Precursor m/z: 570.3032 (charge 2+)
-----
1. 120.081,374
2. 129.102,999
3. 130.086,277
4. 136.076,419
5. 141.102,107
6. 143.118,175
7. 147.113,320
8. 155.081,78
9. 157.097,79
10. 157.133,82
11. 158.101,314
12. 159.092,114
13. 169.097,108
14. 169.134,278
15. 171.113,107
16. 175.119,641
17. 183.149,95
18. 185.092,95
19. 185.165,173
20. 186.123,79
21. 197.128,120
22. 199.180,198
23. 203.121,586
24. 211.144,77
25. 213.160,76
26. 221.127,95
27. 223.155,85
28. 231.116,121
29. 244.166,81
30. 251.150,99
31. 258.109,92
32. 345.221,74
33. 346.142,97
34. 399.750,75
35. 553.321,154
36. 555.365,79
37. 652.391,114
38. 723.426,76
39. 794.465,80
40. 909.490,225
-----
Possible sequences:
#1 MVDAAVAHGLR: confident
Molecular formula: C48H82N16O14S; Calculated mass: 1138.5917 Da; Explained intensity: 30%; Backbone bonds with an ion: 7 of 10; Source protein: Malyl-CoA lyase (ACCUM_3595, A0A5S4ENQ5); Position in protein: 230-240; Order not fixed by the main ion series: M1-V2, A7-H8, G9-L10
Peak assignments:
  175.119 y_1
  203.121 a_2
  231.116 b_2
  258.109 int(DAA)
  345.221 y_3
  346.142 b_3
  553.321 y_5
  652.391 y_6
  723.426 y_7
  794.465 y_8
  909.490 y_9

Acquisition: Long-term metaproteomics, resolved with metagenomes, was combined with ex situ kinetic tests to study the ecophysiology of a nitrous oxide (N2O)-emitting wastewater treatment plant community across seasons. The aim was to find the environmental and operational triggers of nitrification imbalance that lead to N2O emissions. Runs are activated sludge biomass samples collected over time. The sample: organism: wastewater treatment plant microbial community; extract: total protein, tryptic peptides. The enzyme used for digestion was trypsin. Tandem mass spectra were obtained on Q Exactive Plus by means of HCD fragmentation.